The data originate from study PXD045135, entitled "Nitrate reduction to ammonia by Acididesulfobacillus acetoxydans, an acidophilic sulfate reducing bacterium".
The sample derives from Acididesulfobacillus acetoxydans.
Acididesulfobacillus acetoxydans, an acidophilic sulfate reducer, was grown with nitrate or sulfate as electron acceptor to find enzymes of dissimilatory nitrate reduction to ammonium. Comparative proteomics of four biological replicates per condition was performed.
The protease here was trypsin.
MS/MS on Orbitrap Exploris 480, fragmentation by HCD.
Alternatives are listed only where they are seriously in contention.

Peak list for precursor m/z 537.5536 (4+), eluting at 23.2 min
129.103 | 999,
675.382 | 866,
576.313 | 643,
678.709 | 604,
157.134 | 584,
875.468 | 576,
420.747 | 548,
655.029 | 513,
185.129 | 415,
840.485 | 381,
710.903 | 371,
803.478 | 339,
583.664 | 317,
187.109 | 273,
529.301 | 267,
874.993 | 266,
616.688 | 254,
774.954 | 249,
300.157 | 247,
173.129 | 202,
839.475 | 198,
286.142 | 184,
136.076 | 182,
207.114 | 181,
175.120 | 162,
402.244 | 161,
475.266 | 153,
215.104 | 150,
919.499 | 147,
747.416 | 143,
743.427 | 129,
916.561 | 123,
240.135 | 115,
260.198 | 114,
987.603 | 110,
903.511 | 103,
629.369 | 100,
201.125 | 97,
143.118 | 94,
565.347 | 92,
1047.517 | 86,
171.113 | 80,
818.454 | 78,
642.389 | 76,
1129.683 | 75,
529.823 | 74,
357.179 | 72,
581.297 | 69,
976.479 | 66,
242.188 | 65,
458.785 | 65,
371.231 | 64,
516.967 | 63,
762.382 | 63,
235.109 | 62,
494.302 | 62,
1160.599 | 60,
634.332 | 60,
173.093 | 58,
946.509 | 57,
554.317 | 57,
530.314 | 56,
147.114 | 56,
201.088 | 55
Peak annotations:
  175.120 y1 +R
  475.266 y4 +TAQ
  576.313 y5 +T
  675.382 y6 +V
  803.478 y7 +K
  402.244 y7(2+)
  916.561 y8 +L
  458.785 y8(2+)
  987.603 y9 +A
  494.302 y9(2+)
  529.823 y10(2+) +A
  1129.683 y11 +A
  565.347 y11(2+)
  629.369 y12(2+) +Q
  710.903 y13(2+) +Y
  774.954 y14(2+) +K
  516.967 y14(3+)
  839.475 y15(2+) +E
  874.993 y16(2+) +A
  583.664 y16(3+)
  616.688 y17(3+) +V
  655.029 y18(3+) +D
  678.709 y19(3+) +A
  185.129 b2 +IA
  300.157 b3 +D
  1160.599 b11
  581.297 b6-H2O
  157.134 a2
  143.118 internal VA-CO
  171.113 internal VA
  173.093 internal TA
  173.129 internal VT-CO
  187.109 internal DV-CO
  201.088 internal AE
  201.125 internal VT
  215.104 internal DV
  242.188 internal LK
  286.142 internal ADV
  357.179 internal ADVA
  136.076 immonium Y
What it could be:
1) IADVAEKYQAAALKVTTAQR, firm
Modified residues: none; Monoisotopic mass: 2146.1746 Da; Matched intensity: 66%; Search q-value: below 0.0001; Protein: Sulfite reductase (NADPH) (DEACI_1836, A0A8S0VWS6); Residues: 108-127; Species: Acididesulfobacillus acetoxydans; Measured neutral mass: 2146.185 Da; Residues the ladder does not order: T17-Q19